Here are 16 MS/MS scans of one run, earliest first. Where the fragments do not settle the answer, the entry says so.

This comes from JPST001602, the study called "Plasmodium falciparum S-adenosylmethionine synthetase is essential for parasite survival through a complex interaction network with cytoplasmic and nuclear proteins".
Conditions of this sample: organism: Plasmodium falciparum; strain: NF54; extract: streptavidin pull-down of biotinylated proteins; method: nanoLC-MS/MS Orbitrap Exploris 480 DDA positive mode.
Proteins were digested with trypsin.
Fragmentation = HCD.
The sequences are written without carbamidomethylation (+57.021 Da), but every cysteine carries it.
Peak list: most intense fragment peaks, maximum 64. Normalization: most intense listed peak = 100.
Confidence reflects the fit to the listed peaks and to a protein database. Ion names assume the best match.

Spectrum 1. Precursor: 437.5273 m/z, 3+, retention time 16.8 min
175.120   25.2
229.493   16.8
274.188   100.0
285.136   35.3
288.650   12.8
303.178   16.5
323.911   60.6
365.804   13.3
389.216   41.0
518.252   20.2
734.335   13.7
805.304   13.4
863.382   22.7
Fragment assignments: 175.120 (y1 +R) | 274.188 (y2 +V) | 389.216 (y3 +D) | 518.252 (y4 +E) | 734.335 (y6 +TD) | 863.382 (y7 +E) | 285.136 (internal FH)
Call: YFHETDEDVR
Posterior probability: 0.99
Theoretical neutral mass: 1309.5575 Da; Error: +2.0 ppm; Share of listed intensity explained: 66%; Bond coverage: 6 of 9; Order not fixed by the main ion series: Y1-H3, T5-D6

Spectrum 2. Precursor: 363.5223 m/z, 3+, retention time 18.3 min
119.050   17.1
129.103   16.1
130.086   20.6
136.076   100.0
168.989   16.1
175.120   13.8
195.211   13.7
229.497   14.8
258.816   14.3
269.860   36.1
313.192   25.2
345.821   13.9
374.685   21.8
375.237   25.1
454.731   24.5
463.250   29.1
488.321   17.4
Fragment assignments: 175.120 (y1 +R) | 375.237 (y3 +SI) | 488.321 (y4 +I) | 313.192 (y5++ +H) | 463.250 (y8++ +GEN) | 454.731 (y8-NH3++) | 136.076 (immonium Y)
Call: YGENHISIR
Posterior probability: 0.99
Theoretical neutral mass: 1087.5411 Da; Error: +3.7 ppm; Share of listed intensity explained: 56%; Bond coverage: 5 of 8; Order not fixed by the main ion series: G2-N4, S7-I8

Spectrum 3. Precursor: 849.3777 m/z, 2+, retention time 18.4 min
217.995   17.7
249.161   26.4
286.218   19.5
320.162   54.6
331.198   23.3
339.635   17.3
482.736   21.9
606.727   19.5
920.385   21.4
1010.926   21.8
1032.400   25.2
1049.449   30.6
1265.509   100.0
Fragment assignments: 331.198 (y3 +PSK) | 920.385 (y8) | 1265.509 (y11 +SEE) | 320.162 (b3 +GVY) | 1032.400 (y9-NH3)
Call: GVYISEESNNNCPSK
Posterior probability: 0.90
Theoretical neutral mass: 1696.7363 Da; Error: +2.7 ppm; Share of listed intensity explained: 56%; Bond coverage: 4 of 14; Order not fixed by the main ion series: G1-Y3, S5-E7, S8-C12, P13-K15

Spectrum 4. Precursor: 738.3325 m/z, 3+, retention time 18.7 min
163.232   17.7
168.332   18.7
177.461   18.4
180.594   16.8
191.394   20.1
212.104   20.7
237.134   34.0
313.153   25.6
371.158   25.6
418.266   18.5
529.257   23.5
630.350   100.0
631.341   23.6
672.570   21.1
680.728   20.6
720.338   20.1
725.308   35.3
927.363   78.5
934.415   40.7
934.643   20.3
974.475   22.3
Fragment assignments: 418.266 (y4) | 630.350 (y6 +PD) | 974.475 (y9 +NTE) | 237.134 (b2 +VH) | 725.308 (b6) | 927.363 (b8 +SD) | 529.257 (y10-H2O++) | 212.104 (internal PN) | 313.153 (internal PNT) | 371.158 (internal PDAS)
Call: VHNENMSDPNTNTEPDASLK
Posterior probability: 0.90
Theoretical neutral mass: 2211.9702 Da; Error: +2.5 ppm; Share of listed intensity explained: 62%; Bond coverage: 6 of 19; Order not fixed by the main ion series: V1-H2, N3-M6, S7-D8, P9-T11, N12-E14, P15-D16, A17-K20

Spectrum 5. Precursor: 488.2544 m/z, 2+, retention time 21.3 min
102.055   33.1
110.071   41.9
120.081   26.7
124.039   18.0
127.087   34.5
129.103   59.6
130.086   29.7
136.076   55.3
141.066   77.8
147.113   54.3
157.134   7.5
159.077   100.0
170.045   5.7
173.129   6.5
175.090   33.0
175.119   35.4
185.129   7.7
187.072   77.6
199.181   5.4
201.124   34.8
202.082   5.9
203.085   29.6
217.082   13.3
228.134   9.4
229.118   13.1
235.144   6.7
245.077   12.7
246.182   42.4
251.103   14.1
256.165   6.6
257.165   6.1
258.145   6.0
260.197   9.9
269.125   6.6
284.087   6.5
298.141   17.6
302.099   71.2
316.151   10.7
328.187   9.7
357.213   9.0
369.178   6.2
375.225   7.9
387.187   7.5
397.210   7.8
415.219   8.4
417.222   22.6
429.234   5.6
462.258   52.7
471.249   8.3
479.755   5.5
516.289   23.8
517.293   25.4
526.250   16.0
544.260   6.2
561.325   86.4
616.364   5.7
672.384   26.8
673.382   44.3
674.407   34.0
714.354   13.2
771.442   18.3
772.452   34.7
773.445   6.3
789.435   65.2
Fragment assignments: 147.113 (y1 +K) | 246.182 (y2 +V) | 375.225 (y3 +E) | 462.258 (y4 +S) | 561.325 (y5 +V) | 674.407 (y6 +I) | 789.435 (y7 +D) | 187.072 (b2 +GE) | 302.099 (b3 +D) | 129.103 (y1-H2O) | 130.086 (y1-NH3) | 357.213 (y3-H2O) | 284.087 (b3-H2O) | 159.077 (a2) | 201.124 (internal DI-CO) | 217.082 (internal SE) | 229.118 (internal DI) | 245.077 (internal ED) | 298.141 (internal VSE-H2O) | 316.151 (internal VSE) | 328.187 (internal DIV) | 415.219 (internal DIVS) | 429.234 (internal IVSE) | 102.055 (immonium E)
Call: GEDIVSEVK
Posterior probability: 0.99
Theoretical neutral mass: 974.4920 Da; Error: +2.3 ppm; Share of listed intensity explained: 54%; Bond coverage: 7 of 8; Order not fixed by the main ion series: G1-E2

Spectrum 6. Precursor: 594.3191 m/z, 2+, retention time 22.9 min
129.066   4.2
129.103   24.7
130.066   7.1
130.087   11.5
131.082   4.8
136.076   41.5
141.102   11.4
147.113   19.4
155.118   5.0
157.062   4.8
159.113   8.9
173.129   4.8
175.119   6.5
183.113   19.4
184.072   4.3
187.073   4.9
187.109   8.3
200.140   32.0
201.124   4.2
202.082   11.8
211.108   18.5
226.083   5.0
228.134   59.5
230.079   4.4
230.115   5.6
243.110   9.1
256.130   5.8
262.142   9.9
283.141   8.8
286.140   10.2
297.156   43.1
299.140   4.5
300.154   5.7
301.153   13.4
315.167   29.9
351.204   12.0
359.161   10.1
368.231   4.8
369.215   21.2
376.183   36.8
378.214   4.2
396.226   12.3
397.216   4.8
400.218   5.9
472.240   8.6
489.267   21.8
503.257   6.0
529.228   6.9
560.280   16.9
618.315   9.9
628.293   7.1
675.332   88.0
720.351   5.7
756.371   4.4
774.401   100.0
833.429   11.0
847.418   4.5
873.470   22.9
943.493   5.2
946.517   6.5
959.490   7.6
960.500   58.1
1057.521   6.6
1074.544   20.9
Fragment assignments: 147.113 (y1 +K) | 262.142 (y2 +D) | 376.183 (y3 +N) | 489.267 (y4 +I) | 618.315 (y5 +E) | 675.332 (y6 +G) | 774.401 (y7 +V) | 873.470 (y8 +V) | 960.500 (y9 +S) | 1074.544 (y10 +N) | 228.134 (b2 +IN) | 315.167 (b3 +S) | 129.103 (y1-H2O) | 130.087 (y1-NH3) | 472.240 (y4-NH3) | 1057.521 (y10-NH3) | 211.108 (b2-NH3) | 297.156 (b3-H2O) | 396.226 (b4-H2O) | 200.140 (a2) | 159.113 (internal SV-CO) | 184.072 (internal NS-H2O) | 187.073 (internal GE) | 187.109 (internal SV) | 202.082 (internal NS) | 230.079 (internal ND) | 283.141 (internal NSV-H2O) | 286.140 (internal VGE) | 300.154 (internal GEI) | 301.153 (internal NSV) | 400.218 (internal NSVV)
Call: INSVVGEINDK
Posterior probability: 0.99
Theoretical neutral mass: 1186.6194 Da; Error: +3.6 ppm; Share of listed intensity explained: 72%; Bond coverage: 10 of 10; Order not fixed by the main ion series: none

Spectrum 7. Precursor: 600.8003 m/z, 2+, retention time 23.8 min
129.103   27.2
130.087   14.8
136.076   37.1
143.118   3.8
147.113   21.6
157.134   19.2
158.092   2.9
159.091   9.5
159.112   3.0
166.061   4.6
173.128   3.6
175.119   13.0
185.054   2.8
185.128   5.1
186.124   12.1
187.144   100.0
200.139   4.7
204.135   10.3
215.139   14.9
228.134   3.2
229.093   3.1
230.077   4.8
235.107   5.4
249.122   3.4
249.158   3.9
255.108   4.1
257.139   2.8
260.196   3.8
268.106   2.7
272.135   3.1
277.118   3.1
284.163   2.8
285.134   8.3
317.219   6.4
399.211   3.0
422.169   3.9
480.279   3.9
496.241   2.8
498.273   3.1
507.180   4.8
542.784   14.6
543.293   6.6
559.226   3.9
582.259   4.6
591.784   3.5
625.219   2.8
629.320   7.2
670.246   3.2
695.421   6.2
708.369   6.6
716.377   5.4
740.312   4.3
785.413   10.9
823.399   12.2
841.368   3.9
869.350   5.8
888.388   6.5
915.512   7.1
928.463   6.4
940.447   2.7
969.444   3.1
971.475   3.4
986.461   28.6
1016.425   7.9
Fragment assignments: 147.113 (y1 +K) | 204.135 (y2 +G) | 317.219 (y3 +L) | 480.279 (y4 +Y) | 708.369 (y6 +NN) | 823.399 (y7 +D) | 986.461 (y8 +Y) | 215.139 (b2 +TL) | 129.103 (y1-H2O) | 130.087 (y1-NH3) | 186.124 (y2-H2O) | 187.144 (a2) | 229.093 (internal NN) | 230.077 (internal DN) | 136.076 (immonium Y)
Call: TLYDNNYLGK
Posterior probability: 0.99
Theoretical neutral mass: 1199.5823 Da; Error: +3.2 ppm; Share of listed intensity explained: 54%; Bond coverage: 7 of 9; Order not fixed by the main ion series: T1-L2
Looks chimeric with: AIFEEDYADK/2 at m/z 600.78, with 185.128 (b2) | 496.241 (y4) | 740.312 (y6) | 869.350 (y7) | 1016.425 (y8)

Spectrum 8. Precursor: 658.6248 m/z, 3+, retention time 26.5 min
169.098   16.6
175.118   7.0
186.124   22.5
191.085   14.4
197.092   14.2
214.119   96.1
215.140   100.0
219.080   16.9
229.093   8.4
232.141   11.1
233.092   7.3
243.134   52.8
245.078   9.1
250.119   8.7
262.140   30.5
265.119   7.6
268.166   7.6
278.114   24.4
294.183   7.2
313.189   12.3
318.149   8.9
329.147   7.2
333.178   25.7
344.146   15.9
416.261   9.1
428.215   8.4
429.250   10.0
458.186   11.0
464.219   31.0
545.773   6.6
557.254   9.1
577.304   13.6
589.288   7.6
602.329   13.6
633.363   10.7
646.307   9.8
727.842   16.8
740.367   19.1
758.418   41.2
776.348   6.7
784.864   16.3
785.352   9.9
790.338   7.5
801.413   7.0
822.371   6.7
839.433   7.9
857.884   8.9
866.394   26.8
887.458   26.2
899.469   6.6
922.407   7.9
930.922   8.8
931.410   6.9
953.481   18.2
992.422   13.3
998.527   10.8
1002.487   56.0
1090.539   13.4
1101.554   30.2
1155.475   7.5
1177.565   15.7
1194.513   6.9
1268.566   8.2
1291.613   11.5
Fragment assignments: 294.183 (y2 +FK) | 822.371 (y6) | 1194.513 (y9 +NEE)
Call: SSNNIYTNEEDEFHFK
Posterior probability: 0.60
Looks chimeric with: VNVDEVGGEALGR/2 at m/z 657.84, with 175.118 (y1) | 214.119 (b2) | 232.141 (y2) | 313.189 (b3) | 416.261 (y4) | 428.215 (b4) | 557.254 (b5) | 602.329 (y6) | 758.418 (y8) | 887.458 (y9) | 1002.487 (y10) | 1101.554 (y11)

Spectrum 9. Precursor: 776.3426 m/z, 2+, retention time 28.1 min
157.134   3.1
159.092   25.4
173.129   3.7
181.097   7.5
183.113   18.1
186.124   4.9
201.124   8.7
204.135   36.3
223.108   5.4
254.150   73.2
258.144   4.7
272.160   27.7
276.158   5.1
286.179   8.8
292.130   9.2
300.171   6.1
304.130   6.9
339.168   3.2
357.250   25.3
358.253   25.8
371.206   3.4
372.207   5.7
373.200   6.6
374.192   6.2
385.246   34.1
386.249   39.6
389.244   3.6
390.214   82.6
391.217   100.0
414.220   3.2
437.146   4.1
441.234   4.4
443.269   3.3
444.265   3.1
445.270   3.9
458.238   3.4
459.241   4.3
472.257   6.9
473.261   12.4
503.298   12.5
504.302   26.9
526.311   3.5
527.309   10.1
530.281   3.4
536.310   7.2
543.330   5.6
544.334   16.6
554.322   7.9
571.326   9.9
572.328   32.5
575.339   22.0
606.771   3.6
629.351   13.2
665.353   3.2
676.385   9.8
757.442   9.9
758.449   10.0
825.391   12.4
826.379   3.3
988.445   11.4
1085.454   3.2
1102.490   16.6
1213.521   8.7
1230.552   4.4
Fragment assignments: 276.158 (y2 +EK) | 389.244 (y3 +L) | 536.310 (y4 +F) | 665.353 (y5 +E) | 825.391 (y6 +C) | 988.445 (y7 +Y) | 1102.490 (y8 +N) | 1230.552 (y9 +Q) | 258.144 (y2-H2O) | 372.207 (y3-NH3) | 1085.454 (y8-NH3) | 1213.521 (y9-NH3) | 606.771 (y9-H2O++) | 304.130 (b3-H2O)
Call: ASYQNYCEFLEK
Posterior probability: 0.90
Theoretical neutral mass: 1550.6711 Da; Error: -0.3 ppm; Share of listed intensity explained: 11%; Bond coverage: 8 of 11; Order not fixed by the main ion series: A1-Y3, E11-K12

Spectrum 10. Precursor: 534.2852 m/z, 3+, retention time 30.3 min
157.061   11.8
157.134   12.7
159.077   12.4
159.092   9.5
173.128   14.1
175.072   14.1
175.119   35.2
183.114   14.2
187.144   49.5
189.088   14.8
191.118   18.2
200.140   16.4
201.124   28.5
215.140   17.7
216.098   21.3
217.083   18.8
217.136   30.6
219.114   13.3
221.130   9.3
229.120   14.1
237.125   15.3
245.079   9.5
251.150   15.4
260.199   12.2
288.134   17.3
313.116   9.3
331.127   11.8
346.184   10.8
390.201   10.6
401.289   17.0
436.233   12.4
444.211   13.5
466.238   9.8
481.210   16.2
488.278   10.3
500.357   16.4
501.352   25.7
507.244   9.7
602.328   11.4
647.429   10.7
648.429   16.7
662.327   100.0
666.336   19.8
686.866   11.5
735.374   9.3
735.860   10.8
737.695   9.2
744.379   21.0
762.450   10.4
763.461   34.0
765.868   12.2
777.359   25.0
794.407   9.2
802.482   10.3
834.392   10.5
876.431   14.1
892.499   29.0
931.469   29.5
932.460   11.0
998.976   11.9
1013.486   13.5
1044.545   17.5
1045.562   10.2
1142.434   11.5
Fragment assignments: 390.201 (y3 +NEK) | 794.407 (y6 +QYL) | 931.469 (y7 +H) | 466.238 (y7++) | 1044.545 (y8 +I) | 686.866 (y11++ +TNI) | 744.379 (y12++ +D) | 229.120 (b2 +ID) | 444.211 (b4 +TN) | 735.374 (y12-H2O++) | 735.860 (y12-NH3++) | 201.124 (a2)
Call: IDTNIIHQYLNEK
Posterior probability: 0.99
Theoretical neutral mass: 1599.8257 Da; Error: +5.1 ppm; Share of listed intensity explained: 17%; Bond coverage: 7 of 12; Order not fixed by the main ion series: T3-N4, Q8-L10, N11-K13

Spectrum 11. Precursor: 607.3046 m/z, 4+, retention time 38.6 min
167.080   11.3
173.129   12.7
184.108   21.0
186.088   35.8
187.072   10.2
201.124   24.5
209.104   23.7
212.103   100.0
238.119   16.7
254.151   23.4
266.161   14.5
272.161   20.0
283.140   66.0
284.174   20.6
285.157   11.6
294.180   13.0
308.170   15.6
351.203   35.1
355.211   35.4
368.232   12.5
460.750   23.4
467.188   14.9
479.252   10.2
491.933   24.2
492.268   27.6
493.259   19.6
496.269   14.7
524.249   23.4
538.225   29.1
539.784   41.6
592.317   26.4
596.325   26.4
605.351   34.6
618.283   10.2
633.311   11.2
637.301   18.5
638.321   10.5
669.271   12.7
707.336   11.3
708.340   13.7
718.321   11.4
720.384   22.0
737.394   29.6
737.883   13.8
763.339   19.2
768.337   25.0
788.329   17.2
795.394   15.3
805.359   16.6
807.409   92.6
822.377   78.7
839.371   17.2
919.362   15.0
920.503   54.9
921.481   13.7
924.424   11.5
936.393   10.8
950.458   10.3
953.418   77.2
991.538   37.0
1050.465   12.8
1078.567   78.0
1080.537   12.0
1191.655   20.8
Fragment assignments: 991.538 (y8) | 496.269 (y8++) | 1078.567 (y9 +S) | 539.784 (y9++) | 1191.655 (y10 +I) | 596.325 (y10++)
Call: FLEELNNM[Oxidation]NNISFDIINEIK
Posterior probability: 0.60

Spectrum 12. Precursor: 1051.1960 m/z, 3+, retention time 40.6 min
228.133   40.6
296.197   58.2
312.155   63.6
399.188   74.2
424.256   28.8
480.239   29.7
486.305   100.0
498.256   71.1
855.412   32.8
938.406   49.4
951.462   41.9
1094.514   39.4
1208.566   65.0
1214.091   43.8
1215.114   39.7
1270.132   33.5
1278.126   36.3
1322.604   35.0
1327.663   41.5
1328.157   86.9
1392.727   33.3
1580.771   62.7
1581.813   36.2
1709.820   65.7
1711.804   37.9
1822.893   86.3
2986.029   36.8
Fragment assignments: 486.305 (y4) | 1094.514 (y9) | 1208.566 (y10 +N) | 1580.771 (y14) | 1709.820 (y15 +E) | 855.412 (y15++) | 1822.893 (y16 +I) | 1214.091 (y21++) | 1278.126 (y22++ +Q) | 1327.663 (y23++ +V) | 399.188 (b4) | 498.256 (b5 +V) | 480.239 (b5-H2O) | 228.133 (internal VQ) | 296.197 (internal PVV) | 312.155 (internal DPV) | 424.256 (internal PVVQ) | 1328.157 (y23++ isotope)
Call: VSDPVVQFNETIIETSALNCFAETPNKK
Posterior probability: 0.90
Theoretical neutral mass: 3150.5543 Da; Error: +3.8 ppm; Share of listed intensity explained: 75%; Bond coverage: 10 of 27; Order not fixed by the main ion series: V1-P4, F8-I12, T15-L18, C20-T24, P25-K28

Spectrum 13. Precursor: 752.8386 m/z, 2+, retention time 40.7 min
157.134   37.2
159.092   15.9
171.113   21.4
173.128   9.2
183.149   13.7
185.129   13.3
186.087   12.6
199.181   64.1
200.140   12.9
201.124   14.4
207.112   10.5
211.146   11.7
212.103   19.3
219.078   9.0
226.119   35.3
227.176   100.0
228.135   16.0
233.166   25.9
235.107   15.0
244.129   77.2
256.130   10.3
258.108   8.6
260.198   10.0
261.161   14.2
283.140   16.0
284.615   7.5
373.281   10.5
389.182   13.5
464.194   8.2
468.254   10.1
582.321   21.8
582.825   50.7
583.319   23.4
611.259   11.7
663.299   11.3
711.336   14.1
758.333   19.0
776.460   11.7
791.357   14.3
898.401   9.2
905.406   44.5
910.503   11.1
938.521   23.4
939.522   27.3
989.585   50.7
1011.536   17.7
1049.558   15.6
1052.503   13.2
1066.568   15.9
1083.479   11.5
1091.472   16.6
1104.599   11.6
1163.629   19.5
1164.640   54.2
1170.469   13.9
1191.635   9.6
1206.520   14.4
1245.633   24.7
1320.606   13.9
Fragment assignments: 464.194 (y3 +CER) | 611.259 (y4 +F) | 758.333 (y5 +F) | 905.406 (y6 +F) | 1091.472 (y7 +W) | 1206.520 (y8 +D) | 185.129 (b2 +AI) | 157.134 (a2) | 159.092 (immonium W)
Call: AINDWFFFCER
Posterior probability: 0.90
Theoretical neutral mass: 1503.6605 Da; Error: +1.4 ppm; Share of listed intensity explained: 15%; Bond coverage: 7 of 10; Order not fixed by the main ion series: A1-I2, C9-R11

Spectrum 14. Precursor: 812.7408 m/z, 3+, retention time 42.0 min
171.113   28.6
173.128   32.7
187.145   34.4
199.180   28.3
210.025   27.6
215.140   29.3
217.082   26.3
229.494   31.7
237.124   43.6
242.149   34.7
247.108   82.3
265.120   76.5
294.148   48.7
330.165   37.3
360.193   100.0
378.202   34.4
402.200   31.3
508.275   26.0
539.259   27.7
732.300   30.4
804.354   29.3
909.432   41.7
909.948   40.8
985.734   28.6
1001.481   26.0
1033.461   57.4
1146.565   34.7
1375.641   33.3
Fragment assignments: 294.148 (y2 +M[Oxidation]K) | 732.300 (y6) | 1033.461 (y9 +STI) | 1146.565 (y10 +L) | 1375.641 (y12 +ND) | 909.432 (y16++) | 265.120 (b2 +YT) | 378.202 (b3 +I) | 402.200 (y4-CH4SO) | 539.259 (y5-CH4SO) | 247.108 (b2-H2O) | 360.193 (b3-H2O) | 237.124 (a2) | 187.145 (internal TI-CO) | 215.140 (internal TI) | 217.082 (internal SE) | 242.149 (internal LQ) | 330.165 (internal SEL)
Call: YTILQSELLNDLSTIEHGDM[Oxidation]K
Posterior probability: 0.90
Theoretical neutral mass: 2435.1890 Da; Error: +4.7 ppm; Share of listed intensity explained: 73%; Bond coverage: 8 of 20; Order not fixed by the main ion series: Y1-T2, L4-Q5, S6-L9, N10-D11, S13-I15, E16-D19, M20-K21

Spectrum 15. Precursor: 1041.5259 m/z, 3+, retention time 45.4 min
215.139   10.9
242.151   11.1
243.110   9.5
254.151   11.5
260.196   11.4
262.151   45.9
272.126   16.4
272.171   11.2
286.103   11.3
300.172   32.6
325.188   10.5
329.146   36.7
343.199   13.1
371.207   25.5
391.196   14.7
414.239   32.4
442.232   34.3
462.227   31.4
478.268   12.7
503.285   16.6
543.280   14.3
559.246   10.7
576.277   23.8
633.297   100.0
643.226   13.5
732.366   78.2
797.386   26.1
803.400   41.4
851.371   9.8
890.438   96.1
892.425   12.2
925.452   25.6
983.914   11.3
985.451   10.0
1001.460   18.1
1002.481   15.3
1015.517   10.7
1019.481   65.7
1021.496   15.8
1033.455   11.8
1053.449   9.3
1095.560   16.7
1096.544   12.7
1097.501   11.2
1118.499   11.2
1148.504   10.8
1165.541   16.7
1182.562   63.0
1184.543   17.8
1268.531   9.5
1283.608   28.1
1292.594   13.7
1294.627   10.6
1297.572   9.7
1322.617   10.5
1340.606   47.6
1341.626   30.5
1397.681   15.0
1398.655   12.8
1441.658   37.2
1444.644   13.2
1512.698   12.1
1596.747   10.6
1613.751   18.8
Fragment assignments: 260.196 (y2 +IK) | 503.285 (y4 +NE) | 797.386 (y6 +YM) | 925.452 (y7 +Q) | 1095.560 (y9 +GI) | 1182.562 (y10 +S) | 1283.608 (y11 +T) | 1397.681 (y12 +N) | 1512.698 (y13 +D) | 1613.751 (y14 +T) | 300.172 (b2 +IW) | 371.207 (b3 +A) | 1015.517 (b9) | 1021.496 (y8-NH3) | 1165.541 (y10-NH3) | 1596.747 (y14-NH3) | 1294.627 (y24-NH3++) | 272.171 (a2) | 325.188 (internal PNL)
Call: IWAFGPETIGPNLLTDNTSGIQYMNEIK
Posterior probability: 0.90
Theoretical neutral mass: 3121.5430 Da; Error: +4.1 ppm; Share of listed intensity explained: 26%; Bond coverage: 13 of 27; Order not fixed by the main ion series: I1-W2, F4-I9, G10-L14, G20-I21, Y23-M24, N25-E26, I27-K28

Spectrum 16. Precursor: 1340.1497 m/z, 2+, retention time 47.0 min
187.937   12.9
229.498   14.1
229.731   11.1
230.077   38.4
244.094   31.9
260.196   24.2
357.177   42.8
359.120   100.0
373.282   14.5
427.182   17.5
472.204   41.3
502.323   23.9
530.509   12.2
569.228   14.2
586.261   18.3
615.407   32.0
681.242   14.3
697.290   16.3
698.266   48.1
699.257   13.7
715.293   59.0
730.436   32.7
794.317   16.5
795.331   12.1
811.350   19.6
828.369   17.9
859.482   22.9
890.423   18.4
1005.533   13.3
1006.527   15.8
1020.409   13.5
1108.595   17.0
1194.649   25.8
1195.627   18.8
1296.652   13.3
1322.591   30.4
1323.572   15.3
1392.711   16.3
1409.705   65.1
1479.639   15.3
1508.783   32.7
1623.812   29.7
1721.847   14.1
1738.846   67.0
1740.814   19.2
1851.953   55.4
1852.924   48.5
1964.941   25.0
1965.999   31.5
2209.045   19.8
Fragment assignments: 260.196 (y2 +IK) | 373.282 (y3 +I) | 502.323 (y4 +E) | 615.407 (y5 +I) | 730.436 (y6 +D) | 859.482 (y7 +E) | 1409.705 (y12) | 1508.783 (y13 +V) | 1623.812 (y14 +D) | 1738.846 (y15 +D) | 1851.953 (y16 +L) | 230.077 (b2 +DN) | 359.120 (b3 +E) | 472.204 (b4 +I) | 715.293 (b6 +NE) | 828.369 (b7 +L) | 1392.711 (y12-NH3) | 569.228 (b5-NH3) | 697.290 (b6-H2O) | 698.266 (b6-NH3) | 811.350 (b7-NH3) | 244.094 (internal NE) | 357.177 (internal NEI)
Call: DNEINELLDDVNTSTFEDIEIIK
Posterior probability: 0.99
Theoretical neutral mass: 2678.2811 Da; Error: +1.4 ppm; Share of listed intensity explained: 63%; Bond coverage: 15 of 22; Order not fixed by the main ion series: D1-N2, N5-E6, N12-F16, I22-K23